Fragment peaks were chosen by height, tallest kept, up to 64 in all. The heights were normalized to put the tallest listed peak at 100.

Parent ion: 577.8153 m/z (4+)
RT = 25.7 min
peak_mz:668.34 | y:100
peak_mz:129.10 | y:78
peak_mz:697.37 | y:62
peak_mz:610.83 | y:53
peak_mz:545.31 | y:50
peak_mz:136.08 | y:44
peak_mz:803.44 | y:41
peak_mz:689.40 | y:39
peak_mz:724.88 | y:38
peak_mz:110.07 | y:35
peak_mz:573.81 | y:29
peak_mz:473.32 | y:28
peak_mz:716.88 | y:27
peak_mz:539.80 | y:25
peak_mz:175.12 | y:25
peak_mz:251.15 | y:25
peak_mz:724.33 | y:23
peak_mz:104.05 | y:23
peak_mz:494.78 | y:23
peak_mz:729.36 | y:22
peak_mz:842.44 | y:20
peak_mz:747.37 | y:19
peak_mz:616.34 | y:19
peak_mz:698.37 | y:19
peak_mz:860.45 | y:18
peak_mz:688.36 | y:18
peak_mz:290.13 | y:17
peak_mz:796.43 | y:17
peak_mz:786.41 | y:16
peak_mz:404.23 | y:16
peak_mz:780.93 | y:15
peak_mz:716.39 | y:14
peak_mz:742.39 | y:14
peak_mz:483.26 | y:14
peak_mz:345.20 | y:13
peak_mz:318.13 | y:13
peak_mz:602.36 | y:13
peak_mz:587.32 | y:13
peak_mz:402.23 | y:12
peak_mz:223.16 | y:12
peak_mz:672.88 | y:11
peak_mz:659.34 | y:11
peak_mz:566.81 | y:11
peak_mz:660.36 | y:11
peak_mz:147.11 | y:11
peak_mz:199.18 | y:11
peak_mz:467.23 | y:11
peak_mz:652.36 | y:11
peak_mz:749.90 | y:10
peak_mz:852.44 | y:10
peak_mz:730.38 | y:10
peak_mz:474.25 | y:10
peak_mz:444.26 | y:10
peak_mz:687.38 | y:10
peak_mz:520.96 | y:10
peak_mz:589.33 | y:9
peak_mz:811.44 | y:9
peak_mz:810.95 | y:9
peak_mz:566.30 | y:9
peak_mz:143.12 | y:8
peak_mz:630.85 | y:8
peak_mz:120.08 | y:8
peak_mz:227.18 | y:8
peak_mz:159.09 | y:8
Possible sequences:
* EAKPGTYLIDMTTSTPSLARR - 90%
Molecular formula: C99H166N28O33S; Explained intensity: 36%; Protein match: 2-hydroxy-3-oxopropionate reductase (DEACI_1128, A0A8S0Y2A9); Protein positions: 90-110; Taxon: Acididesulfobacillus acetoxydans
Annotated peaks:
104.05: imm. M
136.08: imm. Y
175.12: y1
444.26: y8 2+
483.26: b5
494.78: y9 2+
545.31: y10 2+
566.30: b6-H2O
610.83: y11 2+
659.34: y12-H2O 2+
668.34: y12 2+
724.88: y13 2+
729.36: b7-H2O
747.37: b7
842.44: b8-H2O
860.45: b8
Likely also present: HLTDEGAKLIVTDINSEAVKR/4 at m/z 578.07, with b2 251.15, b4 467.23, y4 473.32, y5 602.36, y6 689.40, b7 724.33, y7 803.44

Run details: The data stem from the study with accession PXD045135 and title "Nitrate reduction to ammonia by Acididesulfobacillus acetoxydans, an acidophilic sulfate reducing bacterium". Sample organism: Acididesulfobacillus acetoxydans. Sample details: strain: DSM 29876; material: cells; medium: anoxic basal medium with glycerol and yeast extract; time: mid-exponential phase; treatment: nitrate as electron acceptor (20 mM nitrate). The peptides come from proteins digested with trypsin. Which instrument and fragmentation? Orbitrap Exploris 480 and HCD.